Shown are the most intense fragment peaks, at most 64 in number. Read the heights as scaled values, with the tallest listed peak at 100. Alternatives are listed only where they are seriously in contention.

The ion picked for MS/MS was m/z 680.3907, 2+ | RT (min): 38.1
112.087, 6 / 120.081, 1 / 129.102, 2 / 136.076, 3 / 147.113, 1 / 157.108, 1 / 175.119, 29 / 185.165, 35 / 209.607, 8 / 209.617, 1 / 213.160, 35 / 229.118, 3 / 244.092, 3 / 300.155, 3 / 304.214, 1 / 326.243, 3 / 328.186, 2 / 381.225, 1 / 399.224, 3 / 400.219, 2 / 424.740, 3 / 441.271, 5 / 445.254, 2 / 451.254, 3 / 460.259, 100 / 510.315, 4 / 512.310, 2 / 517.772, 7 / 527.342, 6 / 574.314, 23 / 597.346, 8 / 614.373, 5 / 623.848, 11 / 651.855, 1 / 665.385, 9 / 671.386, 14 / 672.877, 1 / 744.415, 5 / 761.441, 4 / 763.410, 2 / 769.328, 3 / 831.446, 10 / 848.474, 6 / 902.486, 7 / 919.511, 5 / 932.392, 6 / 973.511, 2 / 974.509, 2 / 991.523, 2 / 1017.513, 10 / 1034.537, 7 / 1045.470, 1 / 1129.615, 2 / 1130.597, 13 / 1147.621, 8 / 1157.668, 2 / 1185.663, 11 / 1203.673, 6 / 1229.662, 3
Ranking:
1) IVLDASFSPVRR (prob. 0.99)
Mods: none | Molecular formula: C61H102N18O17 | Share of listed intensity explained: 87% | Backbone bonds with an ion: 9 of 11 | Source protein: DNA-directed RNA polymerase subunit alpha (rpoA, Q0K645) | Position in protein: 167-178 | Taxon: Cupriavidus necator | Measured neutral mass: 1358.767 Da
Ions assigned: R-17 immonium 112.087 | F immonium 120.081 | y1-18 157.108 | y1 175.119 | a2 185.165 | b2 213.160 | internal-LD 229.118 | internal-LDA 300.155 | b3 326.243 | internal-VLD 328.186 | y6^2 381.225 | internal-VLDA 399.224 | y7^2 424.740 | b4 441.271 | y8-18^2 451.254 | y8^2 460.259 | y4-17 510.315 | b5 512.310 | y9^2 517.772 | y4 527.342 | y10^2 574.314 | y5-17 597.346 | y5 614.373 | y11^2 623.848 | parent-18^2 671.386 | y6-17 744.415 | y6 761.441 | y7-17 831.446 | y7 848.474 | y8-17 902.486 | y8 919.511 | y9-17 1017.513 | y9 1034.537 | y10-18 1129.615 | y10-17 1130.597 | y10 1147.621 | a11 1157.668 | b11 1185.663 | y11-17 1229.662

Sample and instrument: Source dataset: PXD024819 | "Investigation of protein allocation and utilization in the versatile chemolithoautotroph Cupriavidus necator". The biological material was derived from Cupriavidus necator H16. Recorded for this sample: strain: H16 (DSM 428); genome: GCA_000009285.2; material: whole cells; setting: chemostat steady state; medium: minimal medium, ammonium limitation (fructose carbon source); dilution rate: 0.20 per hour. The peptides result from digestion with trypsin. Spectra from Q Exactive HF, fragmentation method HCD.